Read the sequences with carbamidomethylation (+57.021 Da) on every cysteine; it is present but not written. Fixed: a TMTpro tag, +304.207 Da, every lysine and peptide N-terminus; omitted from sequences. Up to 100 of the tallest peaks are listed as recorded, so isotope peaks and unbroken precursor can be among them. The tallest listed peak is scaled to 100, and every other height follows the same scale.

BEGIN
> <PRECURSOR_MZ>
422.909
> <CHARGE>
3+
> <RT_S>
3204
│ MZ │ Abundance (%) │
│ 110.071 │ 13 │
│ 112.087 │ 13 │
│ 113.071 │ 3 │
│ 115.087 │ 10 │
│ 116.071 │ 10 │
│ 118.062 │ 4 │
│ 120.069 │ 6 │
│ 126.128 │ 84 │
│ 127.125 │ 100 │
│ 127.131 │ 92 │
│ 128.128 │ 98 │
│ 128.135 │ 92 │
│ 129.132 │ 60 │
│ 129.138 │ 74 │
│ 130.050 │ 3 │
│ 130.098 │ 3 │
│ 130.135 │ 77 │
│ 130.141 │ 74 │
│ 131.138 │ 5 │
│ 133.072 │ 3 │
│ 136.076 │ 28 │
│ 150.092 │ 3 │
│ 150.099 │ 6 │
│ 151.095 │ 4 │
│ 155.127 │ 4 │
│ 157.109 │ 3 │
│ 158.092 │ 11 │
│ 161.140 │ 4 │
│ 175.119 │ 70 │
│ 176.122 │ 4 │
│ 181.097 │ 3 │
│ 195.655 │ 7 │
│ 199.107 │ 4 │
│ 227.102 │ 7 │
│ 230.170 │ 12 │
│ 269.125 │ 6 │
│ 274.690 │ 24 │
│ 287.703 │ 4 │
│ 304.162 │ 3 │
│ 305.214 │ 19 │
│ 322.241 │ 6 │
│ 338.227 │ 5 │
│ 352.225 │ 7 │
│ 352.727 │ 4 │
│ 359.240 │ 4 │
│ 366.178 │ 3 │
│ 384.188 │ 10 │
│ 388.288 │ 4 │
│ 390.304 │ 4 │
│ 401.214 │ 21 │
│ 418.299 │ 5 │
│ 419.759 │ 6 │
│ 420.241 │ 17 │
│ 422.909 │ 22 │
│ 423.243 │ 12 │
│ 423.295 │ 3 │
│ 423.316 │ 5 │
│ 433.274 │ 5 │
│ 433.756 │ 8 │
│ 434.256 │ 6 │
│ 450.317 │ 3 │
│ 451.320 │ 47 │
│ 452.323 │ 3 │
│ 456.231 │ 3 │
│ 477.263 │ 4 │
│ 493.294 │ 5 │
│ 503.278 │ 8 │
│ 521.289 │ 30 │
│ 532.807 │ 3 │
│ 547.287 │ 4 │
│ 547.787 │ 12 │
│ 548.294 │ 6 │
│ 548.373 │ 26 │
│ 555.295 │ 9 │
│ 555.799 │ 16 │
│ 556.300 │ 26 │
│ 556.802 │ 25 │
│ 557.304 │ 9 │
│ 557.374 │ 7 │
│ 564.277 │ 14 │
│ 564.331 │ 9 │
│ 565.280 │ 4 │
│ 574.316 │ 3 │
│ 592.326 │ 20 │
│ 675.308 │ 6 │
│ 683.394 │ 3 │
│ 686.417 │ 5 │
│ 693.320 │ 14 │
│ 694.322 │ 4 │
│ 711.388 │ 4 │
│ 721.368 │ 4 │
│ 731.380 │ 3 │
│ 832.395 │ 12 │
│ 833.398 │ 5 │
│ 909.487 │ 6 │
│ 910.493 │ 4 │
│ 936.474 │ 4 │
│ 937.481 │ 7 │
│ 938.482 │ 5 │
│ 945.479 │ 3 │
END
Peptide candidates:
* IREYPER (99%)
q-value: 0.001
From protein: YLP motif-containing protein 1 (YLPM1, P49750)
Position in protein: 1373-1379
Species: Homo sapiens
Neutral mass: 1265.705 Da
Peak identities: 112.087 = imm(R-NH3); 126.128 = reporter ion; 127.125 = reporter ion; 127.131 = reporter ion; 128.128 = reporter ion; 128.135 = reporter ion; 129.132 = reporter ion; 129.138 = reporter ion; 130.135 = reporter ion; 130.141 = reporter ion; 131.138 = reporter ion; 136.076 = imm(Y); 157.109 = y1-H2O+; 158.092 = y1-NH3+; 175.119 = y1+; 176.122 = y1+ iso1; 287.703 = b2++; 304.162 = y2+; 305.214 = whole tag; 352.225 = b3++; 352.727 = b3++ iso1; 384.188 = y3-NH3+; 390.304 = a1+; 401.214 = y3+; 418.299 = b1+; 422.909 = parent+++; 423.243 = parent+++ iso1; 433.756 = b4++; 434.256 = b4++ iso1; 557.374 = b2-NH3+; 564.277 = y4+; 565.280 = y4+ iso1; 675.308 = y5-H2O+; 686.417 = b3-NH3+; 693.320 = y5+; 694.322 = y5+ iso1; 832.395 = y6-NH3+; 833.398 = y6-NH3+ iso1

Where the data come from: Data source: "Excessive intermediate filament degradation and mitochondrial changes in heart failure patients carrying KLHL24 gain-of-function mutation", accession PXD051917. This sample is of Homo sapiens origin. Proteins were subjected to digestion with trypsin. Mass spectrometer Orbitrap Exploris 480, fragmentation HCD.